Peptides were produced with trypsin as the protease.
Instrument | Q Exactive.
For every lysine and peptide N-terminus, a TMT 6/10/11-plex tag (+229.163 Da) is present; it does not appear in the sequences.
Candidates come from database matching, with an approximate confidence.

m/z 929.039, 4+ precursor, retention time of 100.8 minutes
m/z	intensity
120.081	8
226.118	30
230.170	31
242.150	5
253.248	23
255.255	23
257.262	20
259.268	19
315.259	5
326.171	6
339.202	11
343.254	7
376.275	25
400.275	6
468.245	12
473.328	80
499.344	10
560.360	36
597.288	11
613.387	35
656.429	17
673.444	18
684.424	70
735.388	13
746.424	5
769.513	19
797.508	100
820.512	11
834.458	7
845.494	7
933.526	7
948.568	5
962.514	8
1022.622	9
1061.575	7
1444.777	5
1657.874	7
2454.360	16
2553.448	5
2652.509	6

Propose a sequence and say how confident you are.
IGVNAIPQIEEVNIFKDDVVIQFLSPK - 0.99

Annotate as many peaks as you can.
y1 at 376.275, y2 at 473.328, y3 at 560.360, y4 at 673.444, y5 at 820.512, y6 at 948.568, b1 at 343.254, b2 at 400.275, b3 at 499.344, b4 at 613.387, b5 at 684.424, b6 at 797.508, b8 at 1022.622, b18 at 2454.360, b19 at 2553.448, b20 at 2652.509, a1 at 315.259, a5 at 656.429, a6 at 769.513, PQ internal at 226.118, QI internal at 242.150, IPQ internal at 339.202, PQIE internal at 468.245, PQIEE internal at 597.288, FKDD internal at 735.388, imm F at 120.081, tag ion at 230.170

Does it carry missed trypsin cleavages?
1 altogether: after K16.

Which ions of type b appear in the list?
b1, b2, b3, b4, b5, b6, b8, b18, b19 and b20.

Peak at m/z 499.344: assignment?
Peak m/z 499.344 -> b3: the first 3 residues (IGV), charge 1+.